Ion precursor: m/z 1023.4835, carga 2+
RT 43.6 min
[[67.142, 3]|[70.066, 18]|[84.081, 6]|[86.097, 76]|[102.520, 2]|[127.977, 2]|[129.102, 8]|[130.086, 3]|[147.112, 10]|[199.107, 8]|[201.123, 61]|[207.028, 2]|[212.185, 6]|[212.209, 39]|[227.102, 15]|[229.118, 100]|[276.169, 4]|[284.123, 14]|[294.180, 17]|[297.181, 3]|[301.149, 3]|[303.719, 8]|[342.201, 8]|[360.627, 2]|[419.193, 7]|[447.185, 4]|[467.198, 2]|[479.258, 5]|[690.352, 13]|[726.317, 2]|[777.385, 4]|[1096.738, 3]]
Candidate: DLLPEGYTNEHSPNGQFK
Probability: 90%
PTMs: none
Elemental formula: C90H132N24O31
Mass error: +1.7 ppm
Share of listed intensity explained: 82%
Ions assigned: 147.112 (y1 +K) | 294.180 (y2 +F) | 479.258 (y4 +GQ) | 690.352 (y6 +PN) | 777.385 (y7 +S) | 229.118 (b2 +DL) | 342.201 (b3 +L) | 129.102 (y1-H2O) | 130.086 (y1-NH3) | 276.169 (y2-H2O) | 201.123 (a2) | 199.107 (PE-CO internal) | 227.102 (PE internal) | 284.123 (PEG internal) | 447.185 (PEGY internal) | 70.066 (imm. P) | 84.081 (imm. K-NH3) | 86.097 (imm. L/I)

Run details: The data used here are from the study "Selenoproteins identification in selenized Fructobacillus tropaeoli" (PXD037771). Source species: Fructobacillus tropaeoli. Proteolytic enzyme: trypsin. MS/MS on Q Exactive HF, fragmentation by HCD.